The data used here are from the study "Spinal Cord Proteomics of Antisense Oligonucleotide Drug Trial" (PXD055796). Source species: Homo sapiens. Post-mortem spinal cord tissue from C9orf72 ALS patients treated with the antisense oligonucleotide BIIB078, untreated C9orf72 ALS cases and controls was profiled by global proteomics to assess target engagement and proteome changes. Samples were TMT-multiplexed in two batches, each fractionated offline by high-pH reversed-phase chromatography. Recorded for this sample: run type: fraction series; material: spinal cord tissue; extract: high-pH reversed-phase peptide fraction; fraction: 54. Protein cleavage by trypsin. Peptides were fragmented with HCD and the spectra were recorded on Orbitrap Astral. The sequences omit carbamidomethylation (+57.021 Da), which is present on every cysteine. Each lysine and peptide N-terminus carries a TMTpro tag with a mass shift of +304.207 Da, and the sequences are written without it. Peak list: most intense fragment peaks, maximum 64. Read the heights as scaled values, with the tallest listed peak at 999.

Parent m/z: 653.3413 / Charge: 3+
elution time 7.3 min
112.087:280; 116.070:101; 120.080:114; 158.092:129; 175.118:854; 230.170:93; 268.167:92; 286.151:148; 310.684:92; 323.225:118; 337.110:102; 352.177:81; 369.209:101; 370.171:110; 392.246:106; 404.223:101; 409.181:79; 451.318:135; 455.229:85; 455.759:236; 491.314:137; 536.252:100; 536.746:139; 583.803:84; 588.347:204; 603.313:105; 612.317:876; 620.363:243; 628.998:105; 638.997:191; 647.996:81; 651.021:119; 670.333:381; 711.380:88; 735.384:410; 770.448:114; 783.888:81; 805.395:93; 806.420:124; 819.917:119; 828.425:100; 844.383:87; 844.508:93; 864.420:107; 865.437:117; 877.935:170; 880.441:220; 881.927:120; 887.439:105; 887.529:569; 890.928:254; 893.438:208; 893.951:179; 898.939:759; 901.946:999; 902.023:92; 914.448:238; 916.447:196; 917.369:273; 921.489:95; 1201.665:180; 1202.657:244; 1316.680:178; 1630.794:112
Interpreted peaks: 175.12 is y1, 404.22 is y3, 588.35 is y5, 887.53 is y8, 612.32 is y11 2+, 783.89 is y14 2+, 392.25 is b1, 491.31 is b2, 735.38 is b4, 806.42 is b5, 158.09 is y1-NH3, 286.15 is y2-NH3, 770.45 is y7-H2O, 603.31 is y11-H2O 2+, 337.11 is int(AQD[+21.9819]), 112.09 is imm(R-NH3)
Best match: SVEDAQDVSLALTQR with a sodium ion in place of a proton (+21.982 Da) (unlocalised) (prob. 0.90)
Protein: Collagen alpha-3(VI) chain (COL6A3, P12111)
Position in protein: 1755-1769